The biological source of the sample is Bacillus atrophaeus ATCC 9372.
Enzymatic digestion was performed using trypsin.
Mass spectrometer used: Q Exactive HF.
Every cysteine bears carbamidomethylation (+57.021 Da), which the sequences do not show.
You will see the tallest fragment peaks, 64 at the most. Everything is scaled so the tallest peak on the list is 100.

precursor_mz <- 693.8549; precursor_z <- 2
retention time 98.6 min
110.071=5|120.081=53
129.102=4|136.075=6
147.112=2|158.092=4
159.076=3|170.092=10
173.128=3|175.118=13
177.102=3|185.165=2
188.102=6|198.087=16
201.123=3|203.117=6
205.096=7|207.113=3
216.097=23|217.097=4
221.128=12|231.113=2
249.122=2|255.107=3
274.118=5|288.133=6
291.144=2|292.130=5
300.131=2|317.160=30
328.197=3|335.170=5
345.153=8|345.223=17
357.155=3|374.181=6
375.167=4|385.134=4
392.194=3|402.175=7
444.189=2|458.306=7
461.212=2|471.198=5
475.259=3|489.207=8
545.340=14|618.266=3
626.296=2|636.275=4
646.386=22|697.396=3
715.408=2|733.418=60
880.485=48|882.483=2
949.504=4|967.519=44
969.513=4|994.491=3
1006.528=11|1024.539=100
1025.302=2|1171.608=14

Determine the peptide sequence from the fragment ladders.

Given a precursor m/z of 693.8549 and a charge of 2+, the neutral mass equals 1385.695 Da.

For the y series, read from the C-terminus and start from water plus a proton (19.018):
y1 175.118: +156.100 = R
y3 345.223: +170.105 = a gap, perhaps A + V, or G + L/I
y4 458.306: +113.083 = L/I
y5 545.340: +87.034 = S
y6 646.386: +101.046 = T
y7 733.418: +87.032 = S
y8 880.485: +147.067 = F
y9 967.519: +87.034 = S
y10 1024.539: +57.020 = G
y11 1171.608: +147.069 = F
The last y ion falls 215.09 short of MH+, which corresponds to a gap, perhaps N + T, or Q + S

Putting the steps together: <215.09>FGSFSTSL<170.105>R. This is not a full sequence. Mass does not tell L from I, so L stands for either.

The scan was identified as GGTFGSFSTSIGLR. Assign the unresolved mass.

The gap of 215.09 is GGT, calculated 215.091.
The gap of 170.105 is GL, calculated 170.106.
The peptide's calculated mass is 1385.694 Da.

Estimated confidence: high, 99%
Marked peaks:
- imm F, 120.081
- y1-17, 158.092
- int. GT, 159.076
- int. SI-28, 173.128
- y1, 175.118
- int. FG-28, 177.102
- a3, 188.102
- b3-18, 198.087
- int. SI, 201.123
- int. FG, 205.096
- b3, 216.097
- int. TF-28, 221.128
- int. TF-18, 231.113
- int. TF, 249.122
- int. FGS-18, 274.118
- int. FGS, 292.130
- y3-17, 328.197
- b4-18, 345.153
- y3, 345.223
- b5-18, 402.175
- y4, 458.306
- y9-18(2+), 475.259
- b6-18, 489.207
- y5, 545.340
- b7-18, 636.275
- y6, 646.386
- y7-18, 715.408
- y7, 733.418
- y8, 880.485
- y9-18, 949.504
- y9, 967.519
- y10-18, 1006.528
- y10, 1024.539
- y11, 1171.608